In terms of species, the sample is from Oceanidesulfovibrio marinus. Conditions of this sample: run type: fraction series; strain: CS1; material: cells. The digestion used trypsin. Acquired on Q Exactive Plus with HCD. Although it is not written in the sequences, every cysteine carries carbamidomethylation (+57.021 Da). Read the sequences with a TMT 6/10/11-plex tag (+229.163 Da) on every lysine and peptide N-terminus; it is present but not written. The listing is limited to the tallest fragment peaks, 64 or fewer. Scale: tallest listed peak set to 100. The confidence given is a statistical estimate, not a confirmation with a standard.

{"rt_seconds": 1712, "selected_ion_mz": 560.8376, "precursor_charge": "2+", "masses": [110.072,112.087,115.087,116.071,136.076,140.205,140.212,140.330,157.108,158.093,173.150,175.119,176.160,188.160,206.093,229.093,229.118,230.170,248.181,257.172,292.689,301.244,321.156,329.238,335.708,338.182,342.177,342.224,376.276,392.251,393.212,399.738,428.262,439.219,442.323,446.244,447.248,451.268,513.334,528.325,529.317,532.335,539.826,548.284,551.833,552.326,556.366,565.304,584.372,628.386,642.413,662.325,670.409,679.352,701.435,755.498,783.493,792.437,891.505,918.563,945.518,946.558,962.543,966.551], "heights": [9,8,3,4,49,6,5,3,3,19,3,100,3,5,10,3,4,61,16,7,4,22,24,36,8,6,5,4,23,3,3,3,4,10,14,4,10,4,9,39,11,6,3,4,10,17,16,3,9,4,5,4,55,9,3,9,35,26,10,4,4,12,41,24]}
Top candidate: VINNLYR
ID confidence: high
Modified residues: only the fixed ones | Precursor mass error: +0.3 ppm | Intensity explained: 64% | Bonds covered: 6 of 6 | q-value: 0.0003 | Residues whose order the peaks leave open: none
Annotated peaks: {"y1": 175.119, "intact tag": 230.170, "b4": 670.409, "imm. Y": 136.076, "b1": 329.238, "b5": 783.493, "y6": 792.437, "y2-NH3": 321.156, "a1": 301.244, "y1-NH3": 158.093, "precursor-NH3(2+)": 552.326, "b3": 556.366, "b2": 442.323, "b6": 946.558, "precursor-H2O(2+)": 551.833, "y5": 679.352, "a5": 755.498, "imm. R-NH3": 112.087, "y2": 338.182, "internal INN": 342.177, "a4": 642.413, "a6": 918.563, "y3": 451.268, "y5-NH3": 662.325, "y4-NH3": 548.284, "y1-H2O": 157.108, "y4": 565.304, "internal NN": 229.093}